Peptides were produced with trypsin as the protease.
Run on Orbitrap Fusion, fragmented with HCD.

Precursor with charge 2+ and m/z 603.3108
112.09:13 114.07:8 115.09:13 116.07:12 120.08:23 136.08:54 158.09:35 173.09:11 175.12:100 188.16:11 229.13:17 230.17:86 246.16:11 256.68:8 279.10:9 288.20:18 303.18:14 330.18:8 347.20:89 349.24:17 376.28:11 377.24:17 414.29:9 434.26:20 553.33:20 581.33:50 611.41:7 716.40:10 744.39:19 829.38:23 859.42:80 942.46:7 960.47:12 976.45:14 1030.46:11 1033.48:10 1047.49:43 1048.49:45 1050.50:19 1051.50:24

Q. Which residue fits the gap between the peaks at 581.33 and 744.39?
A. Peak-to-peak difference 163.06; matches tyrosine (Y), residue mass 163.06.

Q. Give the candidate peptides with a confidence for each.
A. [TMT6plex]-FGFYDTAR - 99%

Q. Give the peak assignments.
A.
112.09	R-NH3 immonium
120.08	F immonium
136.08	Y immonium
158.09	y1-NH3
173.09	internal-TA
175.12	y1
229.13	y2-NH3
230.17	cleaved tag
246.16	y2
279.10	internal-YD
330.18	y3-NH3
347.20	y3
349.24	a1
377.24	b1
434.26	b2
553.33	a3
581.33	b3
716.40	a4
744.39	b4
829.38	y7
859.42	b5
942.46	b6-H2O
960.47	b6

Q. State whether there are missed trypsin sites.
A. None present.

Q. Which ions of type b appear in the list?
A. b1, b2, b3, b4, b5 and b6.